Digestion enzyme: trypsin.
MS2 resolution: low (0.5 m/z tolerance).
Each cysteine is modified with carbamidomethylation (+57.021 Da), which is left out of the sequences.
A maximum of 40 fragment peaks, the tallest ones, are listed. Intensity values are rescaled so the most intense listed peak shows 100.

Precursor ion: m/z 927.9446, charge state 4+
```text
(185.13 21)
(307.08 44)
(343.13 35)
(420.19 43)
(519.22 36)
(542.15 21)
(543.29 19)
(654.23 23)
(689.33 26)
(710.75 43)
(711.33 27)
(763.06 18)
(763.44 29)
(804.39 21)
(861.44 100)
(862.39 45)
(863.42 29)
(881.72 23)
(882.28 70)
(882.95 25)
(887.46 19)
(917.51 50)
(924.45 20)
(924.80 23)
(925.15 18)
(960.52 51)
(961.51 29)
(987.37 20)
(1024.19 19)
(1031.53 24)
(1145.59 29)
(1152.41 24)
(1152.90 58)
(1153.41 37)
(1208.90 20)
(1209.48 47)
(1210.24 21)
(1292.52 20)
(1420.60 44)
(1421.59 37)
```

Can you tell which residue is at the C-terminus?
Lysine (K)

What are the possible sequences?
* ALENDPDCRHVIPMNPNTNDLFNAVGDGIVLCK, 99%

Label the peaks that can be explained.
y2 (307.08); y3 (420.19); y4 (519.22); y6 (689.33); y7 (804.39); y8 (861.44); y9 (960.52); y10 (1031.53); y11 (1145.59); y12 (1292.52); b2 (185.13); b11++ (654.23); b12 (1420.60); b12++ (710.75); b15++ (882.28); b17++ (987.37); b20++ (1152.90); b21++ (1209.48); y8 13C (862.39); y9 13C (961.51); b12 13C (1421.59)

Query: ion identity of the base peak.
m/z 861.44 is identified as y8, representing the last 8 residues (GDGIVLCK), charge 1+.

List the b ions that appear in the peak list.
b2, b11, b12, b15, b17, b20 and b21.